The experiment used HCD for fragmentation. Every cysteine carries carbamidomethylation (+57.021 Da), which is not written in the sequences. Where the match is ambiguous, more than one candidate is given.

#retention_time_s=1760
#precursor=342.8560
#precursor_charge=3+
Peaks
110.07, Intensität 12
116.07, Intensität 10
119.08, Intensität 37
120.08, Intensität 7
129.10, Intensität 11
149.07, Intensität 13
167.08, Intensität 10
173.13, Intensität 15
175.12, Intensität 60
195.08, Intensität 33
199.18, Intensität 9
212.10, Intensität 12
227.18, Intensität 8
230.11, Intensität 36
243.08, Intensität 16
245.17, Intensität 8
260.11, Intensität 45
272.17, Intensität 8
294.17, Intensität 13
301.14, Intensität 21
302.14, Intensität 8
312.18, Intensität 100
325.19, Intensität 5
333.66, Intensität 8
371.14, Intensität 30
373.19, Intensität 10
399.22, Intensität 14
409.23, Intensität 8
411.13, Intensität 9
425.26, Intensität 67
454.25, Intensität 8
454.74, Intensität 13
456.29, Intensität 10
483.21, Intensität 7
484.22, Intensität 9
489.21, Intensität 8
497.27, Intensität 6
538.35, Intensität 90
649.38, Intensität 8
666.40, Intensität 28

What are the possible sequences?
TQMQLIHR
Certainty: 99%

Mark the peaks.
110.07,imm H
175.12,y1+
199.18,internal LI-CO
212.10,b2-H2O+
227.18,internal LI
230.11,b2+
260.11,internal QM
294.17,y2-H2O+
312.18,y2+
325.19,y5-NH3++
373.19,internal MQL
399.22,y6++
425.26,y3+
454.74,y7-NH3++
489.21,b4+
538.35,y4+
649.38,y5-NH3+
666.40,y5+

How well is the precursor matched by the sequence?
The error is +2.1 ppm relative to the theoretical m/z of 342.8553.

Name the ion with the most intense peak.
m/z 312.18, ion y2+, the last 2 residues (HR), charge 1+.